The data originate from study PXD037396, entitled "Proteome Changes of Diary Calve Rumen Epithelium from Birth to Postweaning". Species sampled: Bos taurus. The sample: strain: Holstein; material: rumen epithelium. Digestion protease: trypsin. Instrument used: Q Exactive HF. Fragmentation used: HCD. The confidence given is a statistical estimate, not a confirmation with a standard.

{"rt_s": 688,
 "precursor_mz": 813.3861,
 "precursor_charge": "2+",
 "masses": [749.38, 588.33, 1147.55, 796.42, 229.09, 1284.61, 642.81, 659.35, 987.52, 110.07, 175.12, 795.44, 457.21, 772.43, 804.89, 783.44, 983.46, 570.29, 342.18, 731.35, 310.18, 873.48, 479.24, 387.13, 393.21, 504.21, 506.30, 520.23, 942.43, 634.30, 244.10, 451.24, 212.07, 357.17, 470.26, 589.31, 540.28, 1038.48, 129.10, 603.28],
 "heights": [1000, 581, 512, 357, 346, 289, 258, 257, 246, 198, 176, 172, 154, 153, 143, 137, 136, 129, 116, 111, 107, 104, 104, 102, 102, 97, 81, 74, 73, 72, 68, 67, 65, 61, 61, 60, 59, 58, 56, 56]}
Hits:
#1 NNIHC(cam)NTIAPTAGSR, fairly high
Modifications: carbamidomethylation on C5; Mass error: -10.0 ppm; Share of listed intensity explained: 45%; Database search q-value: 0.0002; Precursor neutral mass: 1624.758 Da
Peak annotations:
- y1, 175.12
- y7, 659.35
- y8, 772.43
- y9, 873.48
- y10, 987.52
- y11, 1147.55
- y12, 1284.61
- y12++, 642.81
- b2, 229.09
- b3, 342.18
- b4, 479.24
- b9, 1038.48
- y6-H2O, 570.29
- b2-NH3, 212.07
- p-NH3++, 804.89
- imm H, 110.07